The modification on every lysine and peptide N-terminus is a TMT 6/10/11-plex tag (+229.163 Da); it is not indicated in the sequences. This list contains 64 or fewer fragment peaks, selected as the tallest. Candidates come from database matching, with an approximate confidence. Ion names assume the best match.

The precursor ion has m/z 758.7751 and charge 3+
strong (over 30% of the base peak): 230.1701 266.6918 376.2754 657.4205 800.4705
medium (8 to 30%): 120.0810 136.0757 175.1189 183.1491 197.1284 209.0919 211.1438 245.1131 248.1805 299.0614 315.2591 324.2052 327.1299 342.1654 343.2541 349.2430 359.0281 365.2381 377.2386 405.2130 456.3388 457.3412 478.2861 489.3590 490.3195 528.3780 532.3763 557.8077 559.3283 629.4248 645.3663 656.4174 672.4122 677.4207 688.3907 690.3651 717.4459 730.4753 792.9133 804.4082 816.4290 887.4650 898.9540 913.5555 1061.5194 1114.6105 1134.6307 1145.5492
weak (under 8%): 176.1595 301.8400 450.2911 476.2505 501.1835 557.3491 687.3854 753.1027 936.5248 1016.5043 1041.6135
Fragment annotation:
175.1189 y1
532.3763 y2
266.6918 y2^2+
324.2052 y3^2+
1134.6307 y8
343.2541 b1
559.3283 b3
672.4122 b4
800.4705 b5
913.5555 b6
1041.6135 b7
315.2591 a1
753.1027 parent-NH3^3+
230.1701 whole tag
Suggested sequence: LSELQIQVTALSN[+0.9840]DKR
Estimated confidence: strong, 95%
Calculated monoisotopic mass: 2273.2997 Da
Share of listed intensity explained: 32%
Cleavages seen: 10 of 15
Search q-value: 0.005
Protein: Paramyosin (A0A286QYA2)

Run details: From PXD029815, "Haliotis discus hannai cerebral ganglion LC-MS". The specimen is from Haliotis discus hannai. Recorded for this sample: run type: fraction series; material: cerebral ganglion; time of day: 00:00 (group D) and 12:00 (group L) mixed in TMT set. The protein sample was treated with trypsin for digestion. Instrument: LTQ FT (fragmentation by HCD).